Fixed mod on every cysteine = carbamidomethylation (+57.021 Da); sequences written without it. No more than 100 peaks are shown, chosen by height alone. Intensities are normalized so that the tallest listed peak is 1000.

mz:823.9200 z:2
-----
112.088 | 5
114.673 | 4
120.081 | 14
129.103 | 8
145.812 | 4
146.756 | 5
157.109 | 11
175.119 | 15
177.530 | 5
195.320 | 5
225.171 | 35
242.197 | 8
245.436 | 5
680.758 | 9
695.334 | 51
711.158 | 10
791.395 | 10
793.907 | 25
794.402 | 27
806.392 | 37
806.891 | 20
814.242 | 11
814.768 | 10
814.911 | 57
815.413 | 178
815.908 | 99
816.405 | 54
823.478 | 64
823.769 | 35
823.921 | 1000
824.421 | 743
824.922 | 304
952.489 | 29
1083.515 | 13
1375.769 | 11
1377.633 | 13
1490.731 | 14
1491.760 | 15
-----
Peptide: RIFFMKESSTASSR
Probability correct: 90%
Could also be: nothing close
PTMs: none
Mass error: +0.5 ppm
Explained intensity: 88%
Bond coverage: 5 of 13
Observed mass: 1645.825 Da
Residues whose order the peaks leave open: M5-E7, S8-S13
Fragment assignments:
175.119	y1
695.334	y7
1083.515	y10
1377.633	y12
1490.731	y13
952.489	b7
157.109	y1-H2O
242.197	a2
814.911	precursor-H2O^2
815.413	precursor-NH3^2
823.921	precursor^2
112.088	R-NH3 immonium
120.081	F immonium
815.908	precursor-NH3^2 isotope
816.405	precursor-NH3^2 2nd isotope
824.421	precursor^2 isotope
824.922	precursor^2 2nd isotope

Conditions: Species sampled: Homo sapiens. Cleaved with trypsin. The fragments were produced by HCD.